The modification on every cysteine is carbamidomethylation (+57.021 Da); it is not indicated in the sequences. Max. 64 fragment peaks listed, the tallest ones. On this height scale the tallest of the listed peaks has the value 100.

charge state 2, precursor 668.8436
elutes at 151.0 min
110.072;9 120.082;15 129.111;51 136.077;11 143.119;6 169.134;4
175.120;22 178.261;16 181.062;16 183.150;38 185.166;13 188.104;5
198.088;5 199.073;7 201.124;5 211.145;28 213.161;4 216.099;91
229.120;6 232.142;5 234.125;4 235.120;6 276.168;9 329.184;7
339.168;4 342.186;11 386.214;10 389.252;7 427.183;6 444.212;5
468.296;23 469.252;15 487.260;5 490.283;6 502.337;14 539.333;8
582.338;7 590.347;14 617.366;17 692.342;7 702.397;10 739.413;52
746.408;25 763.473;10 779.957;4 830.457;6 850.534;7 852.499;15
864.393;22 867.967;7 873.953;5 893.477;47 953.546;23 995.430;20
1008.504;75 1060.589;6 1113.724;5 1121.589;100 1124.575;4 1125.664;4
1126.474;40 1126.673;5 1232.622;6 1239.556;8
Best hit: SQLDFEDLITR - 99%
Modified residues: none; Chemical formula: C58H93N15O21; Theoretical neutral mass: 1335.6670 Da; Precursor mass error: +4.2 ppm; Bond coverage: 9 of 10; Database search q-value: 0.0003; Protein match: DNA 3'-5' helicase (RHE_CH00026, Q2KE77); Protein positions: 381-391; Precursor neutral mass: 1335.673 Da; Order not fixed by the main ion series: S1-Q2
Fragment ions: y9 (1121.589), b2 (216.099), y8 (1008.504), y7 (893.477), y6 (746.408), y1 (175.120), y5 (617.366), imm. F (120.082), y4 (502.337), y2 (276.168), y3 (389.252), b2-NH3 (199.073), b3 (329.184), b4-NH3 (427.183), y10-NH3 (1232.622), LD internal (229.120), LD-CO internal (201.124), b2-H2O (198.088), a2 (188.104), b4 (444.212)

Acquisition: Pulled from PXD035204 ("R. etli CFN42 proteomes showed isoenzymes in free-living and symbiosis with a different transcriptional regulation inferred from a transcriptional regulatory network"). Organism of origin: Rhizobium etli CFN 42. Sample conditions: strain: CFN42; material: bacteroids from root nodules; setting: symbiosis with Phaseolus vulgaris; time: 18 days post-inoculation. Digestion: trypsin. MS2 spectra: HCD, acquired on LTQ.